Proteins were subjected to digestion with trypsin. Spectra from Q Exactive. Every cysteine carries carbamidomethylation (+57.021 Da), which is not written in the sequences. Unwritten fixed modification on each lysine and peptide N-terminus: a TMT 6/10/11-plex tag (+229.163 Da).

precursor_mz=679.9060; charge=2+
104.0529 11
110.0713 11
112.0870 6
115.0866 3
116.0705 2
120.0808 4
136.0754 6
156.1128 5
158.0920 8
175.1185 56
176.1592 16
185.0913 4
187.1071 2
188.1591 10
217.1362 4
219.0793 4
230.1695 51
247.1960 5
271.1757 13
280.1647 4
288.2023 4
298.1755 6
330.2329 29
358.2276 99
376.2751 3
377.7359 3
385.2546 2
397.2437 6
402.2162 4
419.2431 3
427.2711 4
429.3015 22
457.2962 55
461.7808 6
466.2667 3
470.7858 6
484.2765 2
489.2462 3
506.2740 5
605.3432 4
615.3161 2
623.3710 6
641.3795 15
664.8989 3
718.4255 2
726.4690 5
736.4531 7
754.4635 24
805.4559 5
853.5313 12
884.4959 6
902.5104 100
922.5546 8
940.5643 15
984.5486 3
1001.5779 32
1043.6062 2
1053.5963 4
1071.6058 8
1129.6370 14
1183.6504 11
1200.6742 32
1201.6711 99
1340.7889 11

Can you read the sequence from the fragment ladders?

Taking the precursor at m/z 679.9060 with its charge of 2+, we get a neutral mass of 1357.797 Da.

y-ion series, C-terminus onward, starting at 19.018 (water plus a proton):
y1 175.1185: +156.1007 = R
y2 288.2023: +113.0838 = L/I
y3 419.2431: +131.0408 = M
y4 506.2740: +87.0309 = S
y5 605.3432: +99.0692 = V
y6 718.4255: +113.0823 = L/I
y7 805.4559: +87.0304 = S
y8 902.5104: +97.0545 = P
y9 1001.5779: +99.0675 = V
The whole peptide (MH+) lies 357.23 above the last y ion, matching Q with the terminal +229.16

Reading from the N-terminal end, the b series starts at a proton (1.007):
b1 358.2276: +357.2203 = Q with the terminal +229.16
b2 457.2962: +99.0686 = V
b4 641.3795: +184.0833 = possibly P + S
b5 754.4635: +113.0840 = L/I
b6 853.5313: +99.0678 = V
b7 940.5643: +87.0330 = S
b8 1071.6058: +131.0415 = M
Taking water and the last b ion from MH+ leaves 269.19 = possibly L/I + R

The matched peptide reads QVPSIVSMLR and has a calculated mass of 1357.795 Da. Telling L from I takes more than these masses.

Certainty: confident
Peak annotations: 902.5104 y8 | 358.2276 b1 | 175.1185 y1 | 457.2962 b2 | 230.1695 whole tag | 1001.5779 y9 | 330.2329 a1 | 754.4635 b5 | 429.3015 a2 | 641.3795 b4 | 940.5643 b7 | 271.1757 y2-NH3 | 853.5313 b6 | 104.0529 imm M | 158.0920 y1-NH3 | 1071.6058 b8 | 922.5546 b7-H2O | 736.4531 b5-H2O | 298.1755 internal PSI | 623.3710 b4-H2O | 397.2437 internal VPSI | 884.4959 y8-H2O | 112.0870 imm R-NH3 | 805.4559 y7 | 726.4690 a5 | 506.2740 y4 | 605.3432 y5 | 280.1647 internal PSI-H2O | 185.0913 internal PS | 288.2023 y2 | 219.0793 internal SM | 402.2162 y3-NH3 | 1053.5963 b8-H2O | 489.2462 y4-NH3 | 419.2431 y3 | 984.5486 y9-NH3 | 484.2765 internal PSIVS | 1043.6062 a8 | 615.3161 internal PSIVSM | 187.1071 internal VS | 718.4255 y6